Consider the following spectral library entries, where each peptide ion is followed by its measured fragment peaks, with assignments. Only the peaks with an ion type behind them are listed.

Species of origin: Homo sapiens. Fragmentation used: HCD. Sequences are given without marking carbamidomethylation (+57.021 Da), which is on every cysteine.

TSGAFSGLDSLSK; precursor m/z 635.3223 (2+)
• (120.082 32) imm. F
• (129.103 8) y1-H2O
• (130.087 4) y1-NH3
• (145.061 7) int SG
• (147.113 8) y1
• (161.093 38) a2
• (171.077 19) b2-H2O
• (189.088 30) b2
• (207.114 4) int FS-CO
• (216.099 13) int SGA
• (216.135 3) y2-H2O
• (228.099 48) b3-H2O
• (234.146 18) y2
• (235.109 4) int FS
• (246.110 36) b3
• (289.152 20) a4
• (299.137 10) b4-H2O
• (317.147 24) b4
• (347.230 6) y3
• (363.169 5) int SGAF
• (373.175 7) int SGLD
• (434.263 26) y4
• (436.224 6) a5
• (446.204 8) b5-H2O
• (464.216 5) b5
• (468.247 3) y9-H2O^2
• (477.253 5) y9^2
• (549.291 17) y5
• (626.315 4) prec-H2O^2
• (662.376 9) y6
• (719.397 56) y7
• (788.420 7) y8-H2O
• (806.429 100) y8
• (935.481 7) y9-H2O
• (953.499 78) y9
• (1024.536 15) y10
• (1063.550 5) y11-H2O
• (1081.558 57) y11
• (1168.591 6) y12
Est. probability: 99%

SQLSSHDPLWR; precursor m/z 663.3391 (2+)
• (110.072 21) imm. H
• (159.093 11) imm. W
• (175.120 25) y1
• (199.073 4) b2-NH3
• (201.125 4) int LS
• (216.099 66) b2
• (225.100 3) int SH
• (242.151 9) int QL
• (253.094 3) int HD
• (301.188 9) a3
• (329.186 10) b3
• (412.214 4) y6^2
• (499.253 9) y8^2
• (555.790 20) y9^2
• (571.338 100) y4
• (611.310 3) y10-NH3^2
• (654.337 8) prec-H2O^2
• (686.365 14) y5
• (755.335 24) b7
• (823.429 14) y6
• (997.490 42) y8
• (1110.570 24) y9
Est. probability: 99%

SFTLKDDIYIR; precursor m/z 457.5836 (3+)
• (120.082 38) imm. F
• (136.076 17) imm. Y
• (158.093 5) y1-NH3
• (175.120 29) y1
• (187.145 29) int TL-CO
• (201.124 5) int DI-CO
• (207.114 100) a2
• (215.140 2) int TL
• (229.120 5) int DI
• (235.109 10) b2
• (271.178 5) y2-NH3
• (288.203 16) y2
• (318.145 2) b3-H2O
• (434.244 4) y3-NH3
• (451.269 39) y3
• (453.240 6) y7-NH3^2
• (461.755 14) y7^2
• (472.245 4) int LKDD
• (518.297 3) y8^2
• (564.353 33) y4
• (568.825 3) y9^2
• (679.380 20) y5
• (794.407 42) y6
• (922.504 22) y7
Est. probability: 99%

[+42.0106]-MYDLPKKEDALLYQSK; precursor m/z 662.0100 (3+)
• (101.072 4) imm. Q
• (104.053 27) imm. M
• (129.103 29) y1-H2O
• (136.076 100) imm. Y
• (146.064 43) a1
• (147.113 12) y1
• (174.059 35) b1
• (183.150 13) int LP-CO
• (211.144 9) int LP
• (216.135 4) y2-H2O
• (226.155 21) int PK
• (234.145 23) y2
• (251.103 9) int YD-CO
• (279.098 63) int YD
• (319.679 3) y5^2
• (337.122 15) b2
• (344.194 4) y3-H2O
• (345.177 4) y3-NH3
• (354.251 3) int PKK
• (362.204 9) y3
• (452.149 22) b3
• (483.293 4) int PKKE
• (511.629 4) y13^3
• (525.268 30) y4
• (598.321 10) int PKKED
• (604.325 29) y15^3
• (638.352 36) y5
• (669.356 10) int PKKEDA
• (701.390 4) y12-H2O^2
• (710.397 67) y12^2
• (751.435 12) y6
• (766.939 25) y13^2
• (815.942 5) y14-NH3^2
• (822.469 11) y7
• (824.451 16) y14^2
• (824.955 20) y14^2 M+1
• (897.468 5) y15-NH3^2
• (905.983 47) y15^2
• (937.495 9) y8
• (1066.540 11) y9
• (1194.637 9) y10
Est. probability: 99%

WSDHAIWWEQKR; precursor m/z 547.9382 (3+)
• (110.072 17) imm. H
• (159.092 100) imm. W
• (175.120 30) y1
• (207.627 3) y3-NH3^2
• (209.104 6) int HA
• (253.094 6) int DH
• (271.657 4) y4-H2O^2
• (286.189 3) y2-NH3
• (303.215 6) y2
• (322.116 7) int SDH-H2O
• (324.131 6) int DHA
• (340.127 8) int SDH
• (411.164 12) int SDHA
• (413.265 3) y3-H2O
• (414.249 6) y3-NH3
• (431.275 24) y3
• (560.318 43) y4
• (597.244 9) b5
• (627.331 4) y9^2
• (682.333 3) a6
• (710.325 7) b6
• (728.369 3) y11^2
• (728.865 3) y11^2 M+1
• (729.373 5) y5-NH3
• (746.398 42) y5
• (896.409 4) b7
• (932.478 24) y6
• (1045.561 11) y7
• (1116.600 8) y8
Est. probability: 99%